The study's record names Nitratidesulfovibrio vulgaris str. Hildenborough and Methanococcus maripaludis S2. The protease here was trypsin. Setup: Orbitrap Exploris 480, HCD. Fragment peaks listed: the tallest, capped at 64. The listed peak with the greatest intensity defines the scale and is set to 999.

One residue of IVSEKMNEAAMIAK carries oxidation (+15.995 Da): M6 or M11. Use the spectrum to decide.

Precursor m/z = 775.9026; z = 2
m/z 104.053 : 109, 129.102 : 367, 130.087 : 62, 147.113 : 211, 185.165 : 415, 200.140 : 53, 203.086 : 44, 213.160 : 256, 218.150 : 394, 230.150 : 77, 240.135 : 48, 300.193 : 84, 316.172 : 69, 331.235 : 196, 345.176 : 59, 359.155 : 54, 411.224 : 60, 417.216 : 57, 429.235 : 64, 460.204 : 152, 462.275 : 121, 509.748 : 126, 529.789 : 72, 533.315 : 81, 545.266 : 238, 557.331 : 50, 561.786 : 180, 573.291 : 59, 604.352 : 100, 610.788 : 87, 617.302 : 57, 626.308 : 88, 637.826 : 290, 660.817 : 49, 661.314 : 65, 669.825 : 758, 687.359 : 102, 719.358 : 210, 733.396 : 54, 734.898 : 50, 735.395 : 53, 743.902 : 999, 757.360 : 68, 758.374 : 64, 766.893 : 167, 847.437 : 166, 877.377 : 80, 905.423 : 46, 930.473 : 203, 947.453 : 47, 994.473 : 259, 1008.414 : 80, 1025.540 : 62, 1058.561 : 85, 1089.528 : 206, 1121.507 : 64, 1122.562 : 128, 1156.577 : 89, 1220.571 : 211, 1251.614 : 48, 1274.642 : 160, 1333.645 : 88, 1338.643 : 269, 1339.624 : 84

Localized to M6: IVSEKM[Oxidation]NEAAMIAK. The fragment evidence, b10 2+ at 545.266, y8 at 847.437 and b10 at 1089.528, agrees with M6 but not with M11.

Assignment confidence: 0.99
Interpreted peaks: y1 +K 147.113, y2 +A 218.150, y3 +I 331.235, y4 +M 462.275, y5 +A 533.315, y6 +A 604.352, y7 +E 733.396, y8 +N 847.437, y9 +M[Oxidation] 994.473, y10 +K 1122.562, y10 2+ 561.786, y11 +E 1251.614, y11 2+ 626.308, y12 +S 1338.643, y12 2+ 669.825, y13 2+ +V 719.358, b2 +IV 213.160, b3 +S 300.193, b4 +E 429.235, b5 +K 557.331, b8 +M[Oxidation]NE 947.453, b9 2+ +A 509.748, b10 +A 1089.528, b10 2+ 545.266, b11 +M 1220.571, b11 2+ 610.788, b12 +I 1333.645, y1-H2O 129.102, y1-NH3 130.087, y2-H2O 200.140, y9-CH4SO 930.473, y10-CH4SO 2+ 529.789, y11-H2O 2+ 617.302, y12-CH4SO 1274.642, y12-CH4SO 2+ 637.826, y12-H2O 2+ 660.817, y12-NH3 2+ 661.314, y13-CH4SO 2+ 687.359, b4-H2O 411.224, b11-CH4SO 1156.577, a2 185.165, parent-CH4SO 2+ 743.902, parent-H2O 2+ 766.893, int. AM 203.086, int. AMI 316.172, int. SEK 345.176, imm(M) 104.053